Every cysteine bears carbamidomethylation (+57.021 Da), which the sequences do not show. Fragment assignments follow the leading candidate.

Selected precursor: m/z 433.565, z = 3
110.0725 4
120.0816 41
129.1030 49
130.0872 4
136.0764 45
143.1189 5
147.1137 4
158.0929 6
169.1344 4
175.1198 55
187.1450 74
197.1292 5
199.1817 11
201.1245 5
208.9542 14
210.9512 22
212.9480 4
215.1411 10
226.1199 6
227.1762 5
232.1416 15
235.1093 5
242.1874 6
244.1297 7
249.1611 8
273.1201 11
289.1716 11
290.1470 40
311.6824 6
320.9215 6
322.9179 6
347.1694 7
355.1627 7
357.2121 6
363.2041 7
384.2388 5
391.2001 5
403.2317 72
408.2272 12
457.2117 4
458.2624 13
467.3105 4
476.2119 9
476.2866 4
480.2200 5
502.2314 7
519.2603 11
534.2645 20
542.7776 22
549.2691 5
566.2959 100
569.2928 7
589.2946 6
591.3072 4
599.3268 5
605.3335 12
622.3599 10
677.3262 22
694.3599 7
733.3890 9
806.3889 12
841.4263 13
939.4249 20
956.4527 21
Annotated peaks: {"120.0816": "Imm-F", "136.0764": "Imm-Y", "158.0929": "y_1-NH3", "175.1198": "y_1", "187.1450": "a_2", "197.1292": "b_2-H2O", "215.1411": "b_2", "242.1874": "internal LK", "244.1297": "internal KD", "273.1201": "y_2-NH3", "290.1470": "y_2", "357.2121": "internal LKD", "391.2001": "internal KDF", "403.2317": "y_3", "458.2624": "b_4", "519.2603": "internal KDFQ", "534.2645": "y_8-NH3 2+", "542.7776": "y_8 2+", "549.2691": "y_4-NH3", "566.2959": "y_4", "599.3268": "y_9 2+", "605.3335": "b_5", "677.3262": "y_5-NH3", "694.3599": "y_5", "733.3890": "b_6", "841.4263": "y_6", "939.4249": "y_7-NH3", "956.4527": "y_7"}
Top candidate: TLKDFQYIDR
How sure: very strong
PTMs: none
Theoretical neutral mass: 1297.6667 Da
Share of listed intensity explained: 68%
Bond coverage: 9 of 9
Precursor neutral mass: 1297.673 Da

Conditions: This one is from Homo sapiens. Acquired with HCD fragmentation.